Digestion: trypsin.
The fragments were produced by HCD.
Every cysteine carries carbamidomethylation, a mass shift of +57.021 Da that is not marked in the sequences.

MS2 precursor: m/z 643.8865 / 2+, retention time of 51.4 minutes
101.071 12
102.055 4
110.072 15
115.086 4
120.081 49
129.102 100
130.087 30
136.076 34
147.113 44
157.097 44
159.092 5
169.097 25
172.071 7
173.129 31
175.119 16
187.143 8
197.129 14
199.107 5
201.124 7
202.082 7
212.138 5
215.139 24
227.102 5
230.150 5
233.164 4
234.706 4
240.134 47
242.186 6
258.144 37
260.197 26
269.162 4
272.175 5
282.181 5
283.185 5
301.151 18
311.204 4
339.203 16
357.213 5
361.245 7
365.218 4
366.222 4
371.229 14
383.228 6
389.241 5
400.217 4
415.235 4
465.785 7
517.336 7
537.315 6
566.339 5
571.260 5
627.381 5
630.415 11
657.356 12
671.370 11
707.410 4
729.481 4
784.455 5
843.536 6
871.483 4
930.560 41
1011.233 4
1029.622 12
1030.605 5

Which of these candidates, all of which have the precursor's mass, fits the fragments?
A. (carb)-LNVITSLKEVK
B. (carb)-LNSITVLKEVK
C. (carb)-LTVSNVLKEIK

Candidate C: (carb)-LTVSNVLKEIK.

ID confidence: 0.99
What each peak is: 102.06 [imm. E], 129.10 [a1], 130.09 [y1-NH3], 147.11 [y1], 157.10 [b1], 173.13 [TV-CO internal], 201.12 [TV internal], 202.08 [SN internal], 230.15 [a2], 240.13 [b2-H2O], 242.19 [y2-H2O], 258.14 [b2], 260.20 [y2], 301.15 [VSN internal], 339.20 [b3-H2O], 357.21 [b3], 371.23 [y3-H2O], 389.24 [y3], 400.22 [VSNV internal], 465.79 [y8^2+], 517.34 [y4], 630.42 [y5], 657.36 [b6], 729.48 [y6], 843.54 [y7], 930.56 [y8], 1029.62 [y9]